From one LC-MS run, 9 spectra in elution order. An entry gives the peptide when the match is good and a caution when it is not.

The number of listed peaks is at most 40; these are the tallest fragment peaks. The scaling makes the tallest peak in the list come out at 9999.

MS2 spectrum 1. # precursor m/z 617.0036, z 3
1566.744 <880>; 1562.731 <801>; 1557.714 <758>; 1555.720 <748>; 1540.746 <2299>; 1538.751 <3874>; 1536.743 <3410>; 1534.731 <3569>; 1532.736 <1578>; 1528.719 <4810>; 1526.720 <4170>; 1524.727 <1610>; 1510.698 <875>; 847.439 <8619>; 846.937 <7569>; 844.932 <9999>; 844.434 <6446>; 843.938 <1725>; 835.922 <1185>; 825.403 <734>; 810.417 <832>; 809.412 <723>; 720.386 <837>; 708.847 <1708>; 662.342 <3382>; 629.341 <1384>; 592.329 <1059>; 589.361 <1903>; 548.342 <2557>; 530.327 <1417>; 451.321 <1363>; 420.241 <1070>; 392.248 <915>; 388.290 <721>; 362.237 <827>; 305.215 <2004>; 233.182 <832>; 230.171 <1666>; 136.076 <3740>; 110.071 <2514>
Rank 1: no confident match

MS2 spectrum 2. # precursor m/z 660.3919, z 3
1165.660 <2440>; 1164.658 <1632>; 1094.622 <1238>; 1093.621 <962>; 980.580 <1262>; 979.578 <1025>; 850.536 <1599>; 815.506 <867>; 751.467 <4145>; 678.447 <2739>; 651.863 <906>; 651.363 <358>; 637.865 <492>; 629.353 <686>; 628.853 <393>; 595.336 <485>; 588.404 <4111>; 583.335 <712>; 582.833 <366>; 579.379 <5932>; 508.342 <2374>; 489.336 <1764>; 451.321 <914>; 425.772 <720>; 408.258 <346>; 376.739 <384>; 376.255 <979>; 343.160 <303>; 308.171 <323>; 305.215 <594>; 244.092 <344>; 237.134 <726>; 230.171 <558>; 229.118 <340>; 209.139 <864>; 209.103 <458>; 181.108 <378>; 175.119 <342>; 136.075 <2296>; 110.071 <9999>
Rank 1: [TMTpro]-ALVYVENAHVAGK[TMTpro]
ID confidence: near certain
Next best: none in contention
Fragment annotation: imm(H) 110.071; imm(Y) 136.075; int(AH-CO) 181.108; int(AH) 209.103; int(HV-CO) 209.139; int(VE) 229.118; int(HV) 237.134; int(EN) 244.092; tag ion 305.215; int(AHV) 308.171; int(VEN) 343.160; b1 376.255; y5²⁺ 408.258; y1 451.321; b2 489.336; y2 508.342; y3 579.379; b3 588.404; b9²⁺ 651.363; y4 678.447; b4 751.467; y5 815.506; b5 850.536; b6 979.578; b6 iso1 980.580; b7 1093.621; b7 iso1 1094.622; b8 1164.658

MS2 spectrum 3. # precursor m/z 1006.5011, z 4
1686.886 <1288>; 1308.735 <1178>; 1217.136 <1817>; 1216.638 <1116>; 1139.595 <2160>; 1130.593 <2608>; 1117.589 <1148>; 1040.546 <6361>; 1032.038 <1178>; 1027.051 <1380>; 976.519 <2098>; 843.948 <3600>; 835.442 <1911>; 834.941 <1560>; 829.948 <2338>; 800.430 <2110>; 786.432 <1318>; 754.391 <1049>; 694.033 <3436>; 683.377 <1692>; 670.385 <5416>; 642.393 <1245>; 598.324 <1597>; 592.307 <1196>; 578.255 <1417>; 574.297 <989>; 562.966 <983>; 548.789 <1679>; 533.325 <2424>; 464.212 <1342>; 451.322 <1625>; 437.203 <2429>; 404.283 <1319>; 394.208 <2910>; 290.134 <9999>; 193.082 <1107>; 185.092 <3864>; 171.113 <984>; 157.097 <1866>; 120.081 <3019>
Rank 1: [TMTpro]-VEHPNGTGVLGPHSPPAQPTPGPPDNTLQETGTFPSS with an M+1 precursor
ID confidence: likely
Next best: [TMTpro]-VEHPNGTGVLGPHSPPAQPTPGPPDN[Deamidated]TLQETGTFPSS (long shot)
Fragment annotation, assuming the first: imm(F) 120.081; int(GV) 157.097; int(LG) 171.113; int(SP) 185.092; y2 193.082; y3 290.134; int(PPAQ) 394.208; b1 404.283; y4 437.203; int(PGPPD) 464.212; b2 533.325; b8²⁺ 548.789; b14³⁺ 562.966; int(PGPPDN) 578.255; int(PPAQPT) 592.307; b9²⁺ 598.324; a3 642.393; b3 670.385; b11²⁺ 683.377; b18³⁺ 694.033; b13²⁺ 800.430; b14-H2O²⁺ 834.941; b14-NH3²⁺ 835.442; b14²⁺ 843.948; b17²⁺ 976.519; b18-NH3²⁺ 1032.038; b18²⁺ 1040.546; b20-H2O²⁺ 1130.593; b20²⁺ 1139.595; b22²⁺ 1216.638; b22²⁺ iso1 1217.136; b10 1308.735; b14 1686.886

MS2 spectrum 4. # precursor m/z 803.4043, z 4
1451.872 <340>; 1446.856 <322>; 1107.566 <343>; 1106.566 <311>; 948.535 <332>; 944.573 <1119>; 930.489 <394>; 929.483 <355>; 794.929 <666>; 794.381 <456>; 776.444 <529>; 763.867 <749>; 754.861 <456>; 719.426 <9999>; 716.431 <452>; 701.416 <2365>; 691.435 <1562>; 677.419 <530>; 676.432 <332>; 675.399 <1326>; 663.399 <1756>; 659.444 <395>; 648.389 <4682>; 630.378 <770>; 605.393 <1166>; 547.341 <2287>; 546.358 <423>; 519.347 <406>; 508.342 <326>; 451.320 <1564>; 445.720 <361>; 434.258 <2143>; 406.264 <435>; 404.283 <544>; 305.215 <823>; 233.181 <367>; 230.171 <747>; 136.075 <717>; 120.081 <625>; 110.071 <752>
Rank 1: [TMTpro]-TEDSGLAAGPPEAAGEN[Deamidated]FAPC[Carbamidomethyl]SVAPGK[TMTpro] with an M+1 precursor
ID confidence: very likely
Next best: [TMTpro]-TEDSGLAAGPPEAAGENFAPC[Carbamidomethyl]SVAPGK[TMTpro] with an M+2 precursor (long shot)
Fragment annotation, assuming the first: imm(F) 120.081; tag ion 305.215; b1 406.264; y1 451.320; y2 508.342; y3 605.393; y4 676.432; b5 794.381; b9 1106.566; b9 iso1 1107.566

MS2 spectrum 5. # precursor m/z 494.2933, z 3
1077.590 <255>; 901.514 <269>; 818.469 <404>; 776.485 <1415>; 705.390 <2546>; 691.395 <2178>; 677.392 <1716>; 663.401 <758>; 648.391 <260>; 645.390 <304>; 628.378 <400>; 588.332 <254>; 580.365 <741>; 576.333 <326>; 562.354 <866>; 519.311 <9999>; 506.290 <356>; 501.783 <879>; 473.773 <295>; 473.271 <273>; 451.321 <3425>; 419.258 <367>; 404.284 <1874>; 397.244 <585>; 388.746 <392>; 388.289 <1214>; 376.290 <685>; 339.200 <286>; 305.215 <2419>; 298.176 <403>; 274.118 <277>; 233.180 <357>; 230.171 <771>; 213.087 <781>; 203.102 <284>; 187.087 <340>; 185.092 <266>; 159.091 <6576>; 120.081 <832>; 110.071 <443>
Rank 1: [TMTpro]-VDWLT[Dehydrated]EK[TMTpro]
ID confidence: very likely
Next best: none in contention
Fragment annotation: imm(W) 159.091; int(T[Dehydrated]E-CO) 185.092; int(T[Dehydrated]E) 213.087; tag ion 305.215; a1 376.290; y4²⁺ 388.746; b1 404.284; y1 451.321; y5-NH3²⁺ 473.271; y5-NH3²⁺ iso1 473.773; b2 519.311; y2-H2O 562.354; y2 580.365; y3-H2O 645.390; y3 663.401; a3 677.392; b3 705.390; y4 776.485; b4 818.469; b5 901.514; y6 1077.590

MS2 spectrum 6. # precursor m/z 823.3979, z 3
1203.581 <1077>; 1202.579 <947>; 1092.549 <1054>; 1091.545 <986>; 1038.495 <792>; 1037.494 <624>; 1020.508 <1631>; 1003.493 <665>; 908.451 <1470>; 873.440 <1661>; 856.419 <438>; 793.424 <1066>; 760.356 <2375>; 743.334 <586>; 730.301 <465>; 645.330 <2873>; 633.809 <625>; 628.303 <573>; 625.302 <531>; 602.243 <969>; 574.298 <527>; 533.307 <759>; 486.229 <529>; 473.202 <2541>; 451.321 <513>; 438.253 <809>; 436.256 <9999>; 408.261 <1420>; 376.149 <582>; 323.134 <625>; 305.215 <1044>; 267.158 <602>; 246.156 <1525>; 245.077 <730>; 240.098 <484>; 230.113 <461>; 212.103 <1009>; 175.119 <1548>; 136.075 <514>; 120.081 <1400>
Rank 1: [TMTpro]-MPPYDEQTQ[Ammonia-loss]AFIDAAQEAR
ID confidence: likely
Next best: [TMTpro]-MPPYDEQ[Ammonia-loss]TQAFIDAAQEAR (long shot)
Fragment annotation, assuming the first: imm(F) 120.081; imm(Y) 136.075; y1 175.119; int(QT-H2O) 212.103; int(QT) 230.113; int(DE) 245.077; y2 246.156; tag ion 305.215; int(PYD) 376.149; a1 408.261; b1 436.256; int(PPYD) 473.202; y4-NH3 486.229; b2 533.307; y5 574.298; int(PPYDE) 602.243; y6-NH3 628.303; y6 645.330; int(PPYDEQ) 730.301; y7-NH3 743.334; y7 760.356; b4 793.424; y8-NH3 856.419; y8 873.440; b5 908.451; y9-NH3 1003.493; y9 1020.508; b6 1037.494; b6 iso1 1038.495; y10 1091.545; y10 iso1 1092.549; y11 1202.579; y11 iso1 1203.581

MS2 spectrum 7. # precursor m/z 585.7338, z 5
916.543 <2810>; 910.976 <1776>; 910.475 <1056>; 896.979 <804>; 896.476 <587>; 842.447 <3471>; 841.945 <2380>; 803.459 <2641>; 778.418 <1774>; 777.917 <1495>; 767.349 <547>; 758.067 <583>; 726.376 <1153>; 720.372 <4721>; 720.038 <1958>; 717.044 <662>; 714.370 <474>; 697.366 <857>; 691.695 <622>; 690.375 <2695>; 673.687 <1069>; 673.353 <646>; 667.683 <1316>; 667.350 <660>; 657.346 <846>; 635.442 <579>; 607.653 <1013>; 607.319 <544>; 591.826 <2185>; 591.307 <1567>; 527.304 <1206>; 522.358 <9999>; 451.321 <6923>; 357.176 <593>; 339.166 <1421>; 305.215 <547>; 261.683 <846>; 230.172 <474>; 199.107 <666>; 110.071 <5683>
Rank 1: [TMTpro]-DGNVLLHEMQIQHPTASLIAK[TMTpro] with an M+1 precursor
ID confidence: near certain
Next best: none in contention
Fragment annotation: imm(H) 110.071; int(PT) 199.107; y2²⁺ 261.683; tag ion 305.215; int(PTAS) 357.176; y1 451.321; y2 522.358; b7²⁺ 527.304; b3 591.307; b8²⁺ 591.826; b13³⁺ 607.319; b13³⁺ iso1 607.653; y3 635.442; b9²⁺ 657.346; b15³⁺ 673.353; b15³⁺ iso1 673.687; b4 690.375; b11²⁺ 777.917; b11²⁺ iso1 778.418; b5 803.459; b12²⁺ 841.945; b12²⁺ iso1 842.447; b13²⁺ 910.475; b13²⁺ iso1 910.976; b6 916.543

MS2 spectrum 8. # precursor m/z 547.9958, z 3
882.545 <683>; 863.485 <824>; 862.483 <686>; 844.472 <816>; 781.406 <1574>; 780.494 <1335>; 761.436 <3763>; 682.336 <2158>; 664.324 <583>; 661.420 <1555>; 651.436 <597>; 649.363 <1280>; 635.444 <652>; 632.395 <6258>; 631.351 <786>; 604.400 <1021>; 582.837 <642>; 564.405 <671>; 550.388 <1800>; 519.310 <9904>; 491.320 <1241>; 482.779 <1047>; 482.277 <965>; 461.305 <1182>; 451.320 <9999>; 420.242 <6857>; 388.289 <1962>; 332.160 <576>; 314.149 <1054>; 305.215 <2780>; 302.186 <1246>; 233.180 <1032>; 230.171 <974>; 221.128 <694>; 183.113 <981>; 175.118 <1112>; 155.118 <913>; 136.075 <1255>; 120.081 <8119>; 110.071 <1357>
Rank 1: [TMTpro]-DVLETFT[Dehydrated]VK[TMTpro]
ID confidence: toss-up
Next best: [TMTpro]-DVLET[Dehydrated]FTVK[TMTpro] (long shot)
Fragment annotation, assuming the first: imm(F) 120.081; int(T[Dehydrated]V-CO) 155.118; int(T[Dehydrated]V) 183.113; tag ion 305.215; int(TFT[Dehydrated]-H2O) 314.149; int(TFT[Dehydrated]) 332.160; b1 420.242; y1 451.320; a2 491.320; b2 519.310; y2 550.388; a3 604.400; b3 632.395; b4 761.436; y4 780.494; b5-H2O 844.472; b5 862.483

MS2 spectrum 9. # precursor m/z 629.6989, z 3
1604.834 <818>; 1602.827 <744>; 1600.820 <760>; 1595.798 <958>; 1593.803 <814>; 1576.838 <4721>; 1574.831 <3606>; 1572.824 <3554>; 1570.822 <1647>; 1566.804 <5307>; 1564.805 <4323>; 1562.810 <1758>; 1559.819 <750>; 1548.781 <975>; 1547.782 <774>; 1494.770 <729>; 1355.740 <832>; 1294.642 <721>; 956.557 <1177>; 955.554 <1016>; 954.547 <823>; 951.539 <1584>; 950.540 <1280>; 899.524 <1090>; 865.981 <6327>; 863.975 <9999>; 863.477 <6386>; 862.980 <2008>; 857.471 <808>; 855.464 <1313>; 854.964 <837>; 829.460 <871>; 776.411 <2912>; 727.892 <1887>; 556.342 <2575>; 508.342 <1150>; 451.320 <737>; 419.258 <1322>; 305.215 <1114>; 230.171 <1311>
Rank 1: unassigned

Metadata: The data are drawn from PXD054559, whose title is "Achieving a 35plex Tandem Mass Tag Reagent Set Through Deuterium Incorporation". Organism of origin: Homo sapiens. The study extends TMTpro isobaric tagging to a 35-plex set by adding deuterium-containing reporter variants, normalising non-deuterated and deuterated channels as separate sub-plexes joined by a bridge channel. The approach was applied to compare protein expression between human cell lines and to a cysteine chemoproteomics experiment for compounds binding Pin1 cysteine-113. Conditions of this sample: material: cells. The digest was prepared with trypsin. Fragmentation by HCD.